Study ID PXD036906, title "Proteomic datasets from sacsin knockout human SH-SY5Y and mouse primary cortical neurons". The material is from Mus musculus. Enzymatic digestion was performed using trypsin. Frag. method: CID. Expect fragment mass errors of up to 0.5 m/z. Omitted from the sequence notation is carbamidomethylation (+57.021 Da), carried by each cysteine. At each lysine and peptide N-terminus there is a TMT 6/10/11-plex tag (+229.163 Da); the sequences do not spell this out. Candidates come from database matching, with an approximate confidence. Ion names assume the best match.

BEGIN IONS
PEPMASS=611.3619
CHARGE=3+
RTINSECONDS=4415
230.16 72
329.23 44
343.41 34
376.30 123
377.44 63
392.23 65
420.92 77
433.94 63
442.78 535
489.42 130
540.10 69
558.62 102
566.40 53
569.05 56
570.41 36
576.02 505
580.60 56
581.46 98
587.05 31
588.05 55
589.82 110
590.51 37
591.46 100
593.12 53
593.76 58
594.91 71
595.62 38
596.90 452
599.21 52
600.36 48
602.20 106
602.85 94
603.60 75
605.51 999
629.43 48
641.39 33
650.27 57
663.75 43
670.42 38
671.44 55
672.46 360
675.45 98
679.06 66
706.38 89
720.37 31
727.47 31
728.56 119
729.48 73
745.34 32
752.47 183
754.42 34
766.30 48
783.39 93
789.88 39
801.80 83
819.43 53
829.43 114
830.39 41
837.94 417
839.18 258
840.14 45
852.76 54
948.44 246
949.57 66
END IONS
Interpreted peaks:
* 329.23 = y3 +PGR
* 783.39 = y5 +PK
* 442.78 = y6 2+ +T
* 376.30 = y8 3+ +IE
* 679.06 = y10 2+ +ET
* 728.56 = y11 2+ +V
* 706.38 = b4
* 819.43 = b5 +I
* 948.44 = b6 +E
* 752.47 = b9 2+ +TPK
* 829.43 = b11 2+ +PG
* 949.57 = b6 isotope
Best candidate: FVETIETPKPGR
How sure: 99%
Modified residues: only the fixed ones | Explained intensity: 23% | Bond coverage: 8 of 11 | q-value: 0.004 | Protein: Zinc transporter ZIP6 (Slc39a6, Q8C145) | Position in protein: 208-219 | Taxon: Mus musculus | Residues whose order the peaks leave open: E3-T4, P8-K9, P10-G11